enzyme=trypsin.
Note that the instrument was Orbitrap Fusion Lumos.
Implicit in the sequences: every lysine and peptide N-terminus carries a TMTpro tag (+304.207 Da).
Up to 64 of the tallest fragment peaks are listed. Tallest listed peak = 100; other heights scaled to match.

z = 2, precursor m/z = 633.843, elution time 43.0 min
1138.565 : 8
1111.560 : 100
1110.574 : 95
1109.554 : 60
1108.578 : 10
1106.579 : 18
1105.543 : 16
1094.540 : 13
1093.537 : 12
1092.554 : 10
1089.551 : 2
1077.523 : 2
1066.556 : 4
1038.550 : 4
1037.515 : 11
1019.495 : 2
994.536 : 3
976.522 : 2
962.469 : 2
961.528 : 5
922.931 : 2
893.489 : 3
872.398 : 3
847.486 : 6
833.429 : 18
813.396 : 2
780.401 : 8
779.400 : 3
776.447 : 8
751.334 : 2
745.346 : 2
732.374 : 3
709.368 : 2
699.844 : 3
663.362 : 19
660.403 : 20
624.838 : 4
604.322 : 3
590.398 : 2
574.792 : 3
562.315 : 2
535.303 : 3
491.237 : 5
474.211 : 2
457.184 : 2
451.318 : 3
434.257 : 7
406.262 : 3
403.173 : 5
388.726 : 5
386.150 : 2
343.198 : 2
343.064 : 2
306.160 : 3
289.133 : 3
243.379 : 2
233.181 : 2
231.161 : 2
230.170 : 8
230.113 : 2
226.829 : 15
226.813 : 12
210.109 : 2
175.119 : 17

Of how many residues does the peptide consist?
Length: 8 residues.

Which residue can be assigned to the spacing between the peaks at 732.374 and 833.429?
Gap of 101.055 observed, consistent with residue mass 101.048 for threonine (T).

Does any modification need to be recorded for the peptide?
Negative.

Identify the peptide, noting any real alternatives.
1. ETQIANMR (0.99)

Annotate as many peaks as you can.
y1 = 175.119; y2-NH3 = 289.133; y2 = 306.160; int. TQI = 343.198; y3-NH3 = 403.173; a1 = 406.262; b1 = 434.257; y4-NH3 = 474.211; y4 = 491.237; b2 = 535.303; y5 = 604.322; prec-H2O++ = 624.838; b3 = 663.362; y6 = 732.374; b4 = 776.447; y7 = 833.429; b5 = 847.486; b6 = 961.528; b7 = 1092.554
Another precursor seems to contribute: TSDTALTVR [z=2] - y6 = 660.403; b4 = 709.368; b5 = 780.401; b6 = 893.489; b7 = 994.536